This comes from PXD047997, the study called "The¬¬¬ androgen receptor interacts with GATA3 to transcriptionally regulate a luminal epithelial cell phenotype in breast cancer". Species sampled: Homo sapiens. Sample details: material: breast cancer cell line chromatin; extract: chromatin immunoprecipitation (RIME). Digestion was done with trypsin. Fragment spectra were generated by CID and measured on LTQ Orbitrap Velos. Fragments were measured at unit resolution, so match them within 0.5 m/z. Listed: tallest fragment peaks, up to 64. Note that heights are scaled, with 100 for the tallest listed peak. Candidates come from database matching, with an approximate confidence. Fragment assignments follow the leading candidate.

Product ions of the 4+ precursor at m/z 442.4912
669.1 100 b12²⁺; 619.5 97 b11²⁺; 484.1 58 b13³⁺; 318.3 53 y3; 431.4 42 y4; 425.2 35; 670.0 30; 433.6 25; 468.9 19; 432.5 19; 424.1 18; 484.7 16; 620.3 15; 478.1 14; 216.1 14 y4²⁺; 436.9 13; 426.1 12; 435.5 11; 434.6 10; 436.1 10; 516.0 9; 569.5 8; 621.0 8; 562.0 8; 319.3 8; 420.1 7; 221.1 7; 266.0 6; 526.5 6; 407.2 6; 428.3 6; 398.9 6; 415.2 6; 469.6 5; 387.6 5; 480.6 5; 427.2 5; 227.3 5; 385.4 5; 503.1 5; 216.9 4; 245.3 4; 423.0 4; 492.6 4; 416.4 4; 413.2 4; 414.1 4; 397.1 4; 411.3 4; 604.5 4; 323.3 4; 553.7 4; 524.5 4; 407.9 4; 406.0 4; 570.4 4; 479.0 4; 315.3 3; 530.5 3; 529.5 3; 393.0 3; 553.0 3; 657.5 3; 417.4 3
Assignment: KYGKDFQAIADVIGNK [confident, 99%]
Modifications: none | Elemental formula: C80H127N21O24 | Theoretical neutral mass: 1765.9363 Da | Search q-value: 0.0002 | Source protein: REST corepressor 3 (RCOR3, Q9P2K3) | Position in protein: 304-319 | Taxon: Homo sapiens | Measured neutral mass: 1765.936 Da | Residues whose order the peaks leave open: K1-D11, G14-K16